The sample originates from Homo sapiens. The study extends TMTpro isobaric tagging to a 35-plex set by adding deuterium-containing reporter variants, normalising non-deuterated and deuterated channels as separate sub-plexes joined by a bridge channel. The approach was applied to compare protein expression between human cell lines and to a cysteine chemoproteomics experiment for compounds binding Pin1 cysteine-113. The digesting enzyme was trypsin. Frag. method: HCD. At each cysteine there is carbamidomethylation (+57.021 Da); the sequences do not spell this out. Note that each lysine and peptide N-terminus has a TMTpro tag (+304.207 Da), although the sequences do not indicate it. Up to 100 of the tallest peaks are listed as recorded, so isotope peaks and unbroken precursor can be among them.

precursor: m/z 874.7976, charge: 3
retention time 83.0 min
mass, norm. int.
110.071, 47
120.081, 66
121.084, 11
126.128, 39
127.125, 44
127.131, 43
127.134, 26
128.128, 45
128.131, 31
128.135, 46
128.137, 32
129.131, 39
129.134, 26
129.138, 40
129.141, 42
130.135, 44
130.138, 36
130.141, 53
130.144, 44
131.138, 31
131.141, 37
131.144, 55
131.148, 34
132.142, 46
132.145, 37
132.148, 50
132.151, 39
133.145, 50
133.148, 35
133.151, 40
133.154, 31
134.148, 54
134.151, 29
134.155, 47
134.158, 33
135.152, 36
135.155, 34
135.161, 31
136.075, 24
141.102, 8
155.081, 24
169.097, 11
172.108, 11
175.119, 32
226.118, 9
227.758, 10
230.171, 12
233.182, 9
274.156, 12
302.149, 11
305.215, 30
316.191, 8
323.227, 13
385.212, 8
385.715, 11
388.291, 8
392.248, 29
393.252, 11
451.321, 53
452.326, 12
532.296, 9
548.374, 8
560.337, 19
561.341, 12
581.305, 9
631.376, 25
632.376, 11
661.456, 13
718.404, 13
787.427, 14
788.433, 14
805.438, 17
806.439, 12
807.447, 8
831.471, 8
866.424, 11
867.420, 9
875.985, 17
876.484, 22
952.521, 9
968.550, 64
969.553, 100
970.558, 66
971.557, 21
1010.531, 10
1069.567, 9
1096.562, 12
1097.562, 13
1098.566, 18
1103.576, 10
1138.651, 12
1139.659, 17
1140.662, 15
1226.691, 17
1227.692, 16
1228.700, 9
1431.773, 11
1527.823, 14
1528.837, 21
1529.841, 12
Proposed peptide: SPAASSFGSPGFSGLPASLATGPVR
ID confidence: 0.99
Also possible: none in contention
Chemical formula: C111[13C]7H185N29[15N]2O36
Calculated monoisotopic mass: 2621.3774 Da
Error: -2.5 ppm
Backbone bonds with an ion: 10 of 24
From protein: Nucleoporin NUP42 (NUP42, O15504)
Protein positions: 305-329
Taxon: Homo sapiens
Observed mass: 2621.371 Da
Peak annotations:
  120.081 Imm-F
  121.084 Imm-F 13C
  126.128 reporter ion
  127.125 reporter ion
  127.131 reporter ion
  127.134 reporter ion
  128.128 reporter ion
  128.131 reporter ion
  128.135 reporter ion
  128.137 reporter ion
  129.131 reporter ion
  129.134 reporter ion
  129.138 reporter ion
  129.141 reporter ion
  130.135 reporter ion
  130.138 reporter ion
  130.141 reporter ion
  130.144 reporter ion
  131.138 reporter ion
  131.141 reporter ion
  131.144 reporter ion
  131.148 reporter ion
  132.142 reporter ion
  132.145 reporter ion
  132.148 reporter ion
  132.151 reporter ion
  133.145 reporter ion
  133.148 reporter ion
  133.151 reporter ion
  133.154 reporter ion
  134.148 reporter ion
  134.151 reporter ion
  134.155 reporter ion
  134.158 reporter ion
  135.152 reporter ion
  135.155 reporter ion
  135.161 reporter ion
  175.119 y(1)
  302.149 int(PGF)
  305.215 cleaved tag
  392.248 b(1)
  393.252 b(1) 13C
  560.337 b(3)
  561.341 b(3) 13C
  631.376 b(4)
  632.376 b(4) 13C
  718.404 b(5)
  787.427 b(6)-H2O
  788.433 b(6)-H2O 13C
  805.438 b(6)
  806.439 b(6) 13C
  807.447 b(6) 13C2
  952.521 b(7)
  968.550 y(10)
  1096.562 b(9)
  1097.562 b(9) 13C
  1138.651 y(12)